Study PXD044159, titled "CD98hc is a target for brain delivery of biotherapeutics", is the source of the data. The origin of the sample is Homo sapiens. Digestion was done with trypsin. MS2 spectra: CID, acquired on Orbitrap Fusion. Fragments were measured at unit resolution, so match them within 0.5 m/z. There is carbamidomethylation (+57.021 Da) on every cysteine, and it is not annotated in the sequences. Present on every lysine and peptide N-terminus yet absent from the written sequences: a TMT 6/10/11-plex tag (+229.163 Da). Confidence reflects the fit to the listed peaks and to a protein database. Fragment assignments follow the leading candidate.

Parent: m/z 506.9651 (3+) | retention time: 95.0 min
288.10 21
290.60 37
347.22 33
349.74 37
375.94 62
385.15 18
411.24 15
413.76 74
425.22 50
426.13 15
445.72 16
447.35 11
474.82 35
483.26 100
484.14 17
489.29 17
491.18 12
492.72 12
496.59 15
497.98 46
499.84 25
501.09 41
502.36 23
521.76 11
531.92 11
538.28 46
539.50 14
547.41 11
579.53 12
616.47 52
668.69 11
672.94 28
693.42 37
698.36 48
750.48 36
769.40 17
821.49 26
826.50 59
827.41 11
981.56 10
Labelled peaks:
- b3, 483.26
- y7++, 413.76
- b6++, 375.94
- y7, 826.50
- b10++, 616.47
- y3, 425.22
- y5, 698.36
- y4, 538.28
- prec-H2O+++, 501.09
- y5++, 349.74
- b5, 693.42
- b6, 750.48
- b11++, 672.94
- b7, 821.49
- y2, 288.10
- y6++, 385.15
- b3 M+1, 484.14
- y6, 769.40
- y3 M+1, 426.13
- b7++, 411.24
- b8++, 491.18
- y7 M+1, 827.41
- y10++, 547.41
- b8, 981.56
Peptide candidates: {"PVGPLGACIHLR": "99%"}
Formula: C65[13C]4H116N19[15N]O16S; Monoisotopic mass: 1517.8703 Da; Precursor error: +2.1 ppm; Share of listed intensity explained: 72%; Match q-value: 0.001; Protein match: Structural maintenance of chromosomes protein 6 (SMC6, Q96SB8); Protein's organism: Homo sapiens; Measured neutral mass: 1517.873 Da; Order taken from the database: P1-V2, P4-L5